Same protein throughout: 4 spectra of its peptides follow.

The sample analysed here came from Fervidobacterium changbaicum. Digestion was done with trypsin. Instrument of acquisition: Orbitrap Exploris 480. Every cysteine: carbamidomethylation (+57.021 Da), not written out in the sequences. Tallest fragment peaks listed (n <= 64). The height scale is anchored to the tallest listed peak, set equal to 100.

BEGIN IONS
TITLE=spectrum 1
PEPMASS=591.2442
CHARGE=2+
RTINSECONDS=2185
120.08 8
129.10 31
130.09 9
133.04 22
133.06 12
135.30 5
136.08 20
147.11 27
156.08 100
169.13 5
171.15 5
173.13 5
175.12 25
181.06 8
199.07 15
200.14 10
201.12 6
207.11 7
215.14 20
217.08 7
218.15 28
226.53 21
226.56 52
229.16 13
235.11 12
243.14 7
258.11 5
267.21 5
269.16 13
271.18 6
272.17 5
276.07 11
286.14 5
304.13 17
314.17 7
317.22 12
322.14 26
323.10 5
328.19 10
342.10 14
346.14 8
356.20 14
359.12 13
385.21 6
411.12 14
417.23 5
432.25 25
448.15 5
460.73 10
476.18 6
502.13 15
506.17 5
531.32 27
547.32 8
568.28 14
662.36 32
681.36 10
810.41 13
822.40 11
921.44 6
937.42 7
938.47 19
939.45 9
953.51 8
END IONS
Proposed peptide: EDDCMVDVAK - confident, 99%
Annotation: {"y6": 662.36, "y1-H2O": 129.10, "y2": 218.15, "y1": 147.11, "y5": 531.32, "y4": 432.25, "immonium C(cam)": 133.04, "b4-H2O": 502.13, "b3-H2O": 342.10, "y3": 317.22, "y7": 822.40, "y2-H2O": 200.14, "y1-NH3": 130.09, "a2": 217.08, "int VDV": 314.17, "y8": 937.42, "int VDVA": 385.21, "y2-NH3": 201.12, "int DVA": 286.14, "int DCMV": 506.17}

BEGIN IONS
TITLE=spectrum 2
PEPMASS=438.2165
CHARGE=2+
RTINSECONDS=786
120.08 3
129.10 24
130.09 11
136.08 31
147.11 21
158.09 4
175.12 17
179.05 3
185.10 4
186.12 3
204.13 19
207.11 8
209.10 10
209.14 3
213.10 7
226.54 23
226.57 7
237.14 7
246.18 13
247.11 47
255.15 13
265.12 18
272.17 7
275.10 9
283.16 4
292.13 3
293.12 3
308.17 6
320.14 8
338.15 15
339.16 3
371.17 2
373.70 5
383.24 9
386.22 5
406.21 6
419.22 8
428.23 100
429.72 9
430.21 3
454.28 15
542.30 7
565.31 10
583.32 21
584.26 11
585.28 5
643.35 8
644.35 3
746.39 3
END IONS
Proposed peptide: EYEAHVK - confident, 99%
Annotation: {"immonium Y": 136.08, "y1-H2O": 129.10, "y1": 147.11, "y5": 583.32, "a2": 265.12, "int EAH": 338.15, "y4": 454.28, "y2": 246.18, "y1-NH3": 130.09, "y5-H2O": 565.31, "y3": 383.24, "b2-H2O": 275.10, "int EAH-H2O": 320.14, "int AHV": 308.17, "y6++": 373.70, "y5-H2O++": 283.16, "y6": 746.39, "b2": 293.12}

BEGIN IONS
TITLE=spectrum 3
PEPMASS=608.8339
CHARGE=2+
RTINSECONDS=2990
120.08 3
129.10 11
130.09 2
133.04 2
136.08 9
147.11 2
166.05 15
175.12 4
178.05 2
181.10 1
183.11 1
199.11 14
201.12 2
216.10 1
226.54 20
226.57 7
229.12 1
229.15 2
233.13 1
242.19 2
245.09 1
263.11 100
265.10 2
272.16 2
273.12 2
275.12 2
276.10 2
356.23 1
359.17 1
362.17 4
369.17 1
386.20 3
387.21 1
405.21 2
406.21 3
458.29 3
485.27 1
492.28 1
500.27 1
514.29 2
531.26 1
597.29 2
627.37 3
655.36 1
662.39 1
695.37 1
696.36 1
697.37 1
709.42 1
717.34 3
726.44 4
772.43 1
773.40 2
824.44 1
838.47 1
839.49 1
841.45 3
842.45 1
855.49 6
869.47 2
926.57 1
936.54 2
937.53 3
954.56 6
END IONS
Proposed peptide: IKNTGLVEVPM[Oxidation] - confident, 99%
Annotation: {"y2": 263.11, "y1": 166.05, "y2-CH4SO": 199.11, "b9": 954.56, "b8": 855.49, "b7": 726.44, "y3": 362.17, "b9-NH3": 937.53, "int NTGL": 386.20, "b6": 627.37, "b9-H2O": 936.54, "int NTG": 273.12, "int TGL": 272.16, "int VE-CO": 201.12, "b5": 514.29, "b2": 242.19, "b8-NH3": 838.47, "int VE": 229.12, "b3": 356.23, "a9": 926.57, "b7-NH3": 709.42, "y2-H2O": 245.09, "int NT": 216.10}

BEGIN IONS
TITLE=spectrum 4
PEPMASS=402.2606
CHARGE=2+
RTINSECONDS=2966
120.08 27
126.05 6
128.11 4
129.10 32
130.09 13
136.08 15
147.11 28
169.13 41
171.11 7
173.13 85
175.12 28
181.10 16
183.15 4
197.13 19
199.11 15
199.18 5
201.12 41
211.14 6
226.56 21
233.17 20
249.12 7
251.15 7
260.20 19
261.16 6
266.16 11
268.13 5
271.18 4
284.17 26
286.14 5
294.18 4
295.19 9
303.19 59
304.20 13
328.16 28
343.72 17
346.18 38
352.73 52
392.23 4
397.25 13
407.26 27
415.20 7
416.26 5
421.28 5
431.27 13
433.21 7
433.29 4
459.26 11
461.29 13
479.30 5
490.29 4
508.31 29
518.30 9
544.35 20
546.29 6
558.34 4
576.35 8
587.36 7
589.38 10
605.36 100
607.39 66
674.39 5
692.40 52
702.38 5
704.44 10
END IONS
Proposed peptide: VPPIIHK - confident, 99%
Annotation: {"y5": 607.39, "y6++": 352.73, "a2": 169.13, "y1-H2O": 129.10, "y1": 147.11, "b4": 407.26, "y2": 284.17, "b2": 197.13, "y5++": 304.20, "y3": 397.25, "y1-NH3": 130.09, "int PIIH": 461.29, "y2-H2O": 266.16, "y6": 704.44, "int PPII": 421.28, "int PPIIH": 558.34, "b3": 294.18}

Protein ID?
NADH-quinone oxidoreductase subunit NuoF (CBS1_03035, A0ABX5QRD5).

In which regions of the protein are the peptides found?
VPPIIHK (331-337), IKNTGLVEVPM (362-372), EDDCMVDVAK (437-446), EYEAHVK (523-529).

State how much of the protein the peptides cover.
35 of 609 residues; coverage 6%.